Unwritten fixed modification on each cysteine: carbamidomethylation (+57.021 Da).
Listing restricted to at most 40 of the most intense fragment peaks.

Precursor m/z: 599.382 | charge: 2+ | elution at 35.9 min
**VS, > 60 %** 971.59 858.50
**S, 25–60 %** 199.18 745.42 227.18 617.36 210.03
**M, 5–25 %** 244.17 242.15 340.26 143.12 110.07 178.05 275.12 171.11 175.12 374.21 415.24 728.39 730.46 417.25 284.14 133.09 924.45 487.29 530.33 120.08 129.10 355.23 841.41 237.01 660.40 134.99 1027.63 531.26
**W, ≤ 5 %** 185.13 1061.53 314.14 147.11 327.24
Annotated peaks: y1 +R 175.12, y3 +IE 417.25, y4 +L 530.33, y5 +S 617.36, y6 +Q 745.42, y7 +L 858.50, y8 +I 971.59, b2 +LI 227.18, b3 +I 340.26, y6-NH3 728.39, a2 199.18, internal-LQ 242.15, internal-ILQ 355.23
Sequence: LIILQSLIER
Confidence: very high, 99%
Modifications: none
Elemental formula: C55H100N14O15
Bond coverage: 7 of 9
Source protein: HAM1-like N-terminal domain-containing protein (ACA1_157970, L8H976)
Position in protein: 545-554
Measured neutral mass: 1196.749 Da
Order not fixed by the main ion series: I8-E9

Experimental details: The sample is from Acanthamoeba castellanii str. Neff. Experimental condition: strain: Neff; material: purified mature cyst walls. The proteins were cleaved with trypsin.